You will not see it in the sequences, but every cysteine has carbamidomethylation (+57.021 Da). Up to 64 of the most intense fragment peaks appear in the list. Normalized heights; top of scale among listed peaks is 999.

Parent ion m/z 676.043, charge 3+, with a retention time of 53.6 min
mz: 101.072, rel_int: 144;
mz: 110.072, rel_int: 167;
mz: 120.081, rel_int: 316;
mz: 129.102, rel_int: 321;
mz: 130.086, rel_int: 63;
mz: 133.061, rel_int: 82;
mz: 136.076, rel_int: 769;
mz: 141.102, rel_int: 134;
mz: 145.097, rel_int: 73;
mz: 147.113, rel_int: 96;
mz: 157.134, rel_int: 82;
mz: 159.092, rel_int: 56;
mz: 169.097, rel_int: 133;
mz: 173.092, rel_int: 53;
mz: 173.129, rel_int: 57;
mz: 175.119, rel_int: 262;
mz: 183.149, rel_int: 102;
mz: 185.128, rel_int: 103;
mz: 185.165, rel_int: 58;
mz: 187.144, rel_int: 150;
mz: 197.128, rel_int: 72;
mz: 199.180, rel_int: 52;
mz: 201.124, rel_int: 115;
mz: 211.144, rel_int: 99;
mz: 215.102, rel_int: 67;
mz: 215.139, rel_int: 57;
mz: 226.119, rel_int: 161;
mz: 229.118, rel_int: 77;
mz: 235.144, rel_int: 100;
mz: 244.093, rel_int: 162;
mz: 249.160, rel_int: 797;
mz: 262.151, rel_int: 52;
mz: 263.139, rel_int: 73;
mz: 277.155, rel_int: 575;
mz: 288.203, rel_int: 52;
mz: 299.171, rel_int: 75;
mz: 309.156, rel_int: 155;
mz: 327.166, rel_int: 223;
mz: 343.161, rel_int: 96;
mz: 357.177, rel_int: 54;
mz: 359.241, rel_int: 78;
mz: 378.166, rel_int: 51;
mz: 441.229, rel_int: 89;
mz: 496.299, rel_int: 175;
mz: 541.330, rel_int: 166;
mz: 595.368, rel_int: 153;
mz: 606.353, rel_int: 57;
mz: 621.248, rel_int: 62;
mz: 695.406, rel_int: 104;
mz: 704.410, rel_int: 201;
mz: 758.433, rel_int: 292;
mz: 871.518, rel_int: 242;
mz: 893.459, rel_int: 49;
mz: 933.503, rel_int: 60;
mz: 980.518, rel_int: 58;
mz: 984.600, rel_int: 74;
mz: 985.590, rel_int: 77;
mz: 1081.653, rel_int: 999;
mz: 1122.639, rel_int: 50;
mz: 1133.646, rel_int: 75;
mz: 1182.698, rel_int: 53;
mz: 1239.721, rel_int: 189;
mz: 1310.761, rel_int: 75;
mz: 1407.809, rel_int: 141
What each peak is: y1+ +R (175.119); y2+ +L (288.203); y3+ +A (359.241); y4+ +H (496.299); y5+ +V (595.368); y6+ +Y (758.433); y7+ +L (871.518); y8+ +L (984.600); y9+ +P (1081.653); y9++ (541.330); y10+ +T (1182.698); y11+ +G (1239.721); y12+ +A (1310.761); y13+ +P (1407.809); y13++ (704.410); b2+ +LY (277.155); y13-H2O++ (695.406); a2+ (249.160); int(PA-CO) (141.102); int(AL-CO) (157.134); int(PA) (169.097); int(PL-CO) (183.149); int(AL) (185.128); int(PL) (211.144); int(VD) (215.102); int(QP) (226.119); int(YV-CO) (235.144); int(DQ) (244.093); int(YV) (263.139); int(PAGT) (327.166); int(VDQ) (343.161); int(YVD) (378.166); immonium Q (101.072); immonium H (110.072); immonium Y (136.076)
First choice: LYVDQPAGTPLLYVHALR
Estimated confidence: 99%
Next best: n/a
Chemical formula: C95H148N24O25 | Calculated mass: 2025.1047 Da | Intensity explained: 74% | Bonds covered: 14 of 17 | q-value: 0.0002 | Observed mass: 2025.107 Da

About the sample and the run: Peptides were produced with trypsin as the protease. The peptides were measured on Q Exactive HF-X.